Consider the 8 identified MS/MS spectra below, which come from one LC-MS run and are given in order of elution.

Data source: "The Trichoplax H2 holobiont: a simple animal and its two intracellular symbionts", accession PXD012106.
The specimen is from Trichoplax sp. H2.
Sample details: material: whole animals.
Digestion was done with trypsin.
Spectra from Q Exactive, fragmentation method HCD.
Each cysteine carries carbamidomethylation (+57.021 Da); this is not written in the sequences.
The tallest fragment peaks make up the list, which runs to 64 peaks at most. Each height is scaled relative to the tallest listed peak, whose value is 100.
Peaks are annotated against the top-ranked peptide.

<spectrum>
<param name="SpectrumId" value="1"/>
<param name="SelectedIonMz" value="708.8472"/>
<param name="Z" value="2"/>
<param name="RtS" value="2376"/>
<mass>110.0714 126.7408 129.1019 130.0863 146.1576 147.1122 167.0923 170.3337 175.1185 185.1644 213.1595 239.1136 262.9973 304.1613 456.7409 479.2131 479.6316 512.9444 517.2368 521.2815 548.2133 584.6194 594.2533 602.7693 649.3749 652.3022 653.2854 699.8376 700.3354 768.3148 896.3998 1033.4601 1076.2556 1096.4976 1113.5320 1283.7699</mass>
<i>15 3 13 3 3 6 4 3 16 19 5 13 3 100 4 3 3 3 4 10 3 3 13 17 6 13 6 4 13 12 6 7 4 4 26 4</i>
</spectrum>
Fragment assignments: 175.1185 = y1 | 304.1613 = y2 | 653.2854 = y5 | 768.3148 = y6 | 896.3998 = y7 | 1033.4601 = y8 | 517.2368 = y8^2+ | 602.7693 = y10^2+ | 652.3022 = y11^2+ | 213.1595 = b2 | 521.2815 = b5 | 649.3749 = b6 | 1113.5320 = b10 | 594.2533 = y10-NH3^2+ | 1096.4976 = b10-NH3 | 185.1644 = a2 | 699.8376 = precursor-H2O^2+ | 700.3354 = precursor-NH3^2+ | 110.0714 = immonium H
Sequence: LVGNHKDAYDER
Chance of being right: 0.99
Modifications: none
Precursor neutral mass: 1415.680 Da
Residues the ladder does not order: G3-N4, A8-D10

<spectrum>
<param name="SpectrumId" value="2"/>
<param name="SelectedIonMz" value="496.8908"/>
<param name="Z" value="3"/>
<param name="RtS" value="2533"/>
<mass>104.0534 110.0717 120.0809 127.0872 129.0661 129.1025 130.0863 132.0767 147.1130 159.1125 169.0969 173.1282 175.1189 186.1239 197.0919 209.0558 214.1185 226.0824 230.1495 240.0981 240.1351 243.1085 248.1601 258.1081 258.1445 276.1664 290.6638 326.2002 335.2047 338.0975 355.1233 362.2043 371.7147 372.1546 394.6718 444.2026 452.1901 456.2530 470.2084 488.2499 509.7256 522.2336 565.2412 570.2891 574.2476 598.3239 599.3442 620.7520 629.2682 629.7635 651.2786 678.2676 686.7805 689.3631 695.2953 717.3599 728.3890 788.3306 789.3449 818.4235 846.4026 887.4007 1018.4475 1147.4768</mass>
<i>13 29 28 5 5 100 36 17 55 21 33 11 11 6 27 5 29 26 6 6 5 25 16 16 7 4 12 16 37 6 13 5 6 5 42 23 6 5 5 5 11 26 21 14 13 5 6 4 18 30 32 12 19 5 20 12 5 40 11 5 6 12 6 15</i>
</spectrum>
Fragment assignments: 147.1130 = y1 | 248.1601 = y2 | 362.2043 = y3 | 522.2336 = y4 | 651.2786 = y5 | 788.3306 = y6 | 394.6718 = y6^2+ | 887.4007 = y7 | 444.2026 = y7^2+ | 1018.4475 = y8 | 509.7256 = y8^2+ | 1147.4768 = y9 | 574.2476 = y9^2+ | 695.2953 = y11^2+ | 214.1185 = b2 | 129.1025 = y1-H2O | 130.0863 = y1-NH3 | 230.1495 = y2-H2O | 565.2412 = y9-H2O^2+ | 629.2682 = y10-H2O^2+ | 629.7635 = y10-NH3^2+ | 686.7805 = y11-NH3^2+ | 197.0919 = b2-NH3 | 186.1239 = a2 | 240.0981 = int(QE-H2O) | 243.1085 = int(NQ) | 258.1081 = int(QE) | 104.0534 = immonium M | 110.0717 = immonium H
Sequence: VNQEMVHECNTK
Chance of being right: 0.99
Modifications: only the fixed ones
Precursor neutral mass: 1487.651 Da
Residues the ladder does not order: none

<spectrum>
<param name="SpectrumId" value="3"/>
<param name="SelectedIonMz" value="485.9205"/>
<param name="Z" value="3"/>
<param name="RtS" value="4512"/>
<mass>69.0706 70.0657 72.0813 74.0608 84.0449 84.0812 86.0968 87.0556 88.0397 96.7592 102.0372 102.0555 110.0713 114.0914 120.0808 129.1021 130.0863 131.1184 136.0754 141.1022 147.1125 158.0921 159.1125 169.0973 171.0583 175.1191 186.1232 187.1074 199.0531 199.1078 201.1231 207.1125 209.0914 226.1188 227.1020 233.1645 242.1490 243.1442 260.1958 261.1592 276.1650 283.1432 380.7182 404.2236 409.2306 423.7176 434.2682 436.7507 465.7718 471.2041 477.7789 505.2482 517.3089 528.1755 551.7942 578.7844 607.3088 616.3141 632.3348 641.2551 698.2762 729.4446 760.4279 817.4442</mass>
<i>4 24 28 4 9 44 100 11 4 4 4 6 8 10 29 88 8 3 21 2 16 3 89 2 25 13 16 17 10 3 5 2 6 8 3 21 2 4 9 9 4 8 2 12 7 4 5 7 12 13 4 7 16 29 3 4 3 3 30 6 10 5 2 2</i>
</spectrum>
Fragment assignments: 147.1125 = y1 | 74.0608 = y1^2+ | 423.7176 = y7^2+ | 505.2482 = y8^2+ | 578.7844 = y9^2+ | 187.1074 = b2 | 129.1021 = y1-H2O | 130.0863 = y1-NH3 | 169.0973 = b2-H2O | 159.1125 = a2 | 72.0813 = immonium V | 84.0449 = immonium E-H2O | 84.0812 = immonium K-NH3 | 86.0968 = immonium L/I | 87.0556 = immonium N | 102.0555 = immonium E | 120.0808 = immonium F | 136.0754 = immonium Y
Sequence: SVIFYANKEQEK
Chance of being right: 0.90
Modifications: none
Precursor neutral mass: 1454.740 Da
Residues the ladder does not order: S1-V2, A6-E11

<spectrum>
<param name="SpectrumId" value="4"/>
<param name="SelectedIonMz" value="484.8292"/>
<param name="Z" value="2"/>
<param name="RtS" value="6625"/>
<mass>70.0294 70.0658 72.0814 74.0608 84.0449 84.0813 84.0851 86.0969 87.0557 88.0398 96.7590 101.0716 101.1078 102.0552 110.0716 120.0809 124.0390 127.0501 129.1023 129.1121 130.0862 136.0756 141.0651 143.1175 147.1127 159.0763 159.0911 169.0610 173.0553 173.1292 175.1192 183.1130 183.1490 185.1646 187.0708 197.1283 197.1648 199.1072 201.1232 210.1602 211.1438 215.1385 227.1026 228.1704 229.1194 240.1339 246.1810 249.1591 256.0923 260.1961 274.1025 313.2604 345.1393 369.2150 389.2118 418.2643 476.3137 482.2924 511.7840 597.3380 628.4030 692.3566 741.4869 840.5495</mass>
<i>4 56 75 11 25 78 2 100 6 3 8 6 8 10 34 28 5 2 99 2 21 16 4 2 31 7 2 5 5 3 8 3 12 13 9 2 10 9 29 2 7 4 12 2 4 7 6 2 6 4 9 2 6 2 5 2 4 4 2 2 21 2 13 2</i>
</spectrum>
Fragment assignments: 147.1127 = y1 | 260.1961 = y2 | 418.2643 = y4 | 628.4030 = y6 | 741.4869 = y7 | 840.5495 = y8 | 228.1704 = b2 | 129.1023 = y1-H2O | 130.0862 = y1-NH3 | 201.1232 = y4-NH3^2+ | 210.1602 = b2-H2O | 211.1438 = b2-NH3 | 101.1078 = a1 | 313.2604 = a3 | 476.3137 = precursor-NH3^2+ | 141.0651 = int(SA-H2O) | 159.0763 = int(SA) | 369.2150 = int(PLSA) | 70.0658 = immonium P | 72.0814 = immonium V | 84.0813 = immonium K-NH3 | 86.0969 = immonium L/I
Sequence: KVLPLSALK
Chance of being right: 0.99
Modifications: none
Precursor neutral mass: 967.644 Da
Residues the ladder does not order: P4-L5, S6-A7

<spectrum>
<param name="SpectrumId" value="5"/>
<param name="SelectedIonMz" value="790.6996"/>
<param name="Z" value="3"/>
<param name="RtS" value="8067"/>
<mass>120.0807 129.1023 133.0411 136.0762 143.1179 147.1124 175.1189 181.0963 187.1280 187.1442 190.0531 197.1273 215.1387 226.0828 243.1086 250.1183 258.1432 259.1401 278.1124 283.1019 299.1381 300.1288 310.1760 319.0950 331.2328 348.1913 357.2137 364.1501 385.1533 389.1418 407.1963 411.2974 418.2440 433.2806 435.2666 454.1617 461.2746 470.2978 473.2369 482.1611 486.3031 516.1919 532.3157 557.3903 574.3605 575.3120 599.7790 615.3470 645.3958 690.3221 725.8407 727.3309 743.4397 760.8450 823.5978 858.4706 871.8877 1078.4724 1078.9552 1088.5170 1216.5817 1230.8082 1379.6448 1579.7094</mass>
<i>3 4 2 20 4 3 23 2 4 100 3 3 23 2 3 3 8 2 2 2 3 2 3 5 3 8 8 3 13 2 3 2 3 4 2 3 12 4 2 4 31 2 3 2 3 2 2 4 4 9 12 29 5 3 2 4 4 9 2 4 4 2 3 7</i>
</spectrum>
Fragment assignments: 175.1189 = y1 | 486.3031 = y4 | 615.3470 = y5 | 743.4397 = y6 | 858.4706 = y7 | 1088.5170 = y9 | 1216.5817 = y10 | 1379.6448 = y11 | 690.3221 = y11^2+ | 725.8407 = y12^2+ | 1579.7094 = y13 | 871.8877 = y14^2+ | 1078.4724 = y18^2+ | 215.1387 = b2 | 599.7790 = y10-H2O^2+ | 197.1273 = b2-H2O | 187.1442 = a2 | 243.1086 = int(NQ) | 250.1183 = int(NY-CO) | 258.1432 = int(KE) | 278.1124 = int(NY) | 300.1288 = int(GNQ) | 364.1501 = int(YEA) | 136.0762 = immonium Y
Sequence: TLGNQNYEAYQDDDKEPTLR
Chance of being right: 0.99
Modifications: none
Precursor neutral mass: 2369.077 Da
Residues the ladder does not order: T1-L2, G3-N6, P17-L19

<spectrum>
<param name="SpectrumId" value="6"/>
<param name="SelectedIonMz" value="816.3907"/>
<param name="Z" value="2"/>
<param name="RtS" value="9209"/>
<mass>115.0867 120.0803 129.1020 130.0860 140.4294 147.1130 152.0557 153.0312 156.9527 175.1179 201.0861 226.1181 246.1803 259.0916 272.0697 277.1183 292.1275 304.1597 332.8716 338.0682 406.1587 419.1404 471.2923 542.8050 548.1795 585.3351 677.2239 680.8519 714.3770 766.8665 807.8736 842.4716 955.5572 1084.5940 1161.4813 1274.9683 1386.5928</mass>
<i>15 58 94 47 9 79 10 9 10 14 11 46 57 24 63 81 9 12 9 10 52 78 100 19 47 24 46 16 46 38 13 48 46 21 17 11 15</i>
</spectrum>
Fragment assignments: 147.1130 = y1 | 246.1803 = y2 | 471.2923 = y4 | 585.3351 = y5 | 714.3770 = y6 | 842.4716 = y7 | 955.5572 = y8 | 1084.5940 = y9 | 542.8050 = y9^2+ | 680.8519 = y11^2+ | 272.0697 = b2 | 419.1404 = b3 | 548.1795 = b4 | 677.2239 = b5 | 1161.4813 = b9 | 1386.5928 = b11 | 129.1020 = y1-H2O | 130.0860 = y1-NH3 | 807.8736 = precursor-NH3^2+ | 226.1181 = int(PQ) | 259.0916 = int(EE) | 277.1183 = int(FE) | 406.1587 = int(FEE) | 120.0803 = immonium F
Sequence: [Gln->pyro-Glu]-QCFEELKENPQVK
Chance of being right: 0.99
Modifications: cyclisation to pyroglutamate on the N-terminus
Precursor neutral mass: 1630.767 Da
Residues the ladder does not order: Q1-C2, P10-Q11

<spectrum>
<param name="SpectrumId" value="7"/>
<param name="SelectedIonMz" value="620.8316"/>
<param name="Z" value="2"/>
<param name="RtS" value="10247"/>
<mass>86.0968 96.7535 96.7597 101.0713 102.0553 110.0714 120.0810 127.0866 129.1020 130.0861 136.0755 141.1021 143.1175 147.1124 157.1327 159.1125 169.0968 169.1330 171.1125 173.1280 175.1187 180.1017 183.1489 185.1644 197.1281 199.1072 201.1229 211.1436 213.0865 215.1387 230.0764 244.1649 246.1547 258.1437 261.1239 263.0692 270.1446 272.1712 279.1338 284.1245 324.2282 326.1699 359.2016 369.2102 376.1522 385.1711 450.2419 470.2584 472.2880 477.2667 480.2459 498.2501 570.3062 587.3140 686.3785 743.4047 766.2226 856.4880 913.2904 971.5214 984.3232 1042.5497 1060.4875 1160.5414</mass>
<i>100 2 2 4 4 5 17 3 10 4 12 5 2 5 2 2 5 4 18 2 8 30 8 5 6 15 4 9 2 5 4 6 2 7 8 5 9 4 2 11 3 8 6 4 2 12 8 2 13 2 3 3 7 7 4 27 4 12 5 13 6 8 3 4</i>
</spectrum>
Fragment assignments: 175.1187 = y1 | 272.1712 = y2 | 359.2016 = y3 | 472.2880 = y4 | 587.3140 = y5 | 686.3785 = y6 | 743.4047 = y7 | 856.4880 = y8 | 971.5214 = y9 | 1042.5497 = y10 | 570.3062 = y11^2+ | 199.1072 = b2 | 270.1446 = b3 | 385.1711 = b4 | 498.2501 = b5 | 480.2459 = b5-H2O | 171.1125 = a2 | 470.2584 = a5 | 141.1021 = int(PA-CO) | 169.0968 = int(PA) | 173.1280 = int(IS-CO) | 201.1229 = int(IS) | 284.1245 = int(PAD) | 86.0968 = immonium L/I
Sequence: TPADLGVDISPR
Chance of being right: 0.99
Modifications: none
Precursor neutral mass: 1239.649 Da
Residues the ladder does not order: none

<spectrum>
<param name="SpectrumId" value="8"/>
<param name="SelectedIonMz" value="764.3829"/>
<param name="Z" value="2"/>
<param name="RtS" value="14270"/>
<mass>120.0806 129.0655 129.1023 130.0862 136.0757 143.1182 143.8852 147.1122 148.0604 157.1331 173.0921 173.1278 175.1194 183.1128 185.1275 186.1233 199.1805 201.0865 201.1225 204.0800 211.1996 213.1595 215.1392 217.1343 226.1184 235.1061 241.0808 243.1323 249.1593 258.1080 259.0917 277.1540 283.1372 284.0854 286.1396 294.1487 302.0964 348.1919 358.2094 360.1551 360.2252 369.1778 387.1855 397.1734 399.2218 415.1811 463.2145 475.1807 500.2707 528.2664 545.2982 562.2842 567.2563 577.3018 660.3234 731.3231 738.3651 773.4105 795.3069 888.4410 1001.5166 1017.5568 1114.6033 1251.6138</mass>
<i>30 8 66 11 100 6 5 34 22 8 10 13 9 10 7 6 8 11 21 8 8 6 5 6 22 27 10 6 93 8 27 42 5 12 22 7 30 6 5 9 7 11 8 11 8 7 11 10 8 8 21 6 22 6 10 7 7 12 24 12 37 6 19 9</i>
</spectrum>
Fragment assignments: 148.0604 = y1 | 738.3651 = y6 | 1251.6138 = y11 | 277.1540 = b2 | 348.1919 = b3 | 463.2145 = b4 | 562.2842 = b5 | 1017.5568 = b9 | 259.0917 = y2-H2O | 500.2707 = b9-H2O^2+ | 249.1593 = a2 | 286.1396 = int(ADV) | 399.2218 = int(ADVI) | 136.0757 = immonium Y
Sequence: LYADVIDKVYAEE
Chance of being right: 0.99
Modifications: none
Precursor neutral mass: 1526.751 Da
Residues the ladder does not order: L1-Y2, I6-D7, K8-V9, Y10-E12
Probably mixed in: EGDLLLDIDGQNVK, 2+, precursor 764.89. Ions: 147.1122 = y1 | 302.0964 = b3 | 360.2252 = y3 | 415.1811 = b4 | 528.2664 = b5 | 773.4105 = y7 | 888.4410 = y8 | 1114.6033 = y10